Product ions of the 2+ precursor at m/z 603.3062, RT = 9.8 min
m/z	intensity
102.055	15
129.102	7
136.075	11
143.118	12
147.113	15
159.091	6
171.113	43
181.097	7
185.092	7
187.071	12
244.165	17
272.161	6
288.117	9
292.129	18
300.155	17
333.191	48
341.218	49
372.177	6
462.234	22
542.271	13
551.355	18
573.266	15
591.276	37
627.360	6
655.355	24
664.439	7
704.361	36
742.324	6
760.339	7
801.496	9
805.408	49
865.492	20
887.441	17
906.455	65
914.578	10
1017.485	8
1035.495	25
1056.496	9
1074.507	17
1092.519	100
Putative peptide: LGETTLEEWK - 99%
Modified residues: none; Elemental formula: C54H84N12O19; Monoisotopic mass: 1204.5976 Da; Share of listed intensity explained: 69%; Backbone bonds with an ion: 9 of 9; Stretches of unproven order: none
Assignments: 102.055 = immonium E; 129.102 = y1-H2O; 143.118 = a2; 147.113 = y1; 159.091 = immonium W; 171.113 = b2; 187.071 = int. GE; 272.161 = a3; 288.117 = int. GET; 300.155 = b3; 333.191 = y2; 372.177 = int. LEE; 462.234 = y3; 573.266 = y4-H2O; 591.276 = y4; 704.361 = y5; 805.408 = y6; 906.455 = y7; 1017.485 = y8-H2O; 1035.495 = y8; 1074.507 = y9-H2O; 1092.519 = y9

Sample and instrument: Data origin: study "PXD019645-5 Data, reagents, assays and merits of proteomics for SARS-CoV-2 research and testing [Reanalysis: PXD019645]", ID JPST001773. Protease for the digest: trypsin. Acquisition was done on Orbitrap Fusion Lumos.